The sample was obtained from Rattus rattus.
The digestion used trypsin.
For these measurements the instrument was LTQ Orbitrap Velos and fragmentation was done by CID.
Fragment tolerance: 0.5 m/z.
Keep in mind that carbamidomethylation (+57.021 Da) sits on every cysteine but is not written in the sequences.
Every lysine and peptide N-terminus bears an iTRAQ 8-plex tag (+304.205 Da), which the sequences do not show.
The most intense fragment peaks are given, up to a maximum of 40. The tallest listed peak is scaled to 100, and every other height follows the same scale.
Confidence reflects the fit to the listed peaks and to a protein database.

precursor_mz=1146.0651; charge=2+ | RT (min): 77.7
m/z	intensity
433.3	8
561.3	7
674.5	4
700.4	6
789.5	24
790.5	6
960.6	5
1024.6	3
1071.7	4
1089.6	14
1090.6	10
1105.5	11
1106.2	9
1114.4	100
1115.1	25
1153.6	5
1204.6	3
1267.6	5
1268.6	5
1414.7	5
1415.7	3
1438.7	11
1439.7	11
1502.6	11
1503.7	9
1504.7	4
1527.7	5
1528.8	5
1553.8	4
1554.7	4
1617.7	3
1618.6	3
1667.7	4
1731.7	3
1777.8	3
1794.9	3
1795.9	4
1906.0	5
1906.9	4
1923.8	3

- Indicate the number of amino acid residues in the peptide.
  16 amino acid residues.

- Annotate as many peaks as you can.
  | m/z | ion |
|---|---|
| 789.5 | b4+ |
| 1502.6 | y12+ |
| 1503.7 | y12+ M+1 |
| 433.3 | b1+ |
| 561.3 | b2+ |
| 790.5 | b4+ M+1 |
| 1267.6 | b8+ |
| 1527.7 | b10+ |
| 1153.6 | y9+ |
| 1528.8 | b10+ M+1 |
| 1414.7 | b9+ |
| 674.5 | b3+ |
| 1617.7 | y13+ |
| 1024.6 | y8+ |
| 1618.6 | y13+ M+1 |

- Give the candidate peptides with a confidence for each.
  QQLDSFDEFIQM(+15.99)SVQR
ID confidence: very high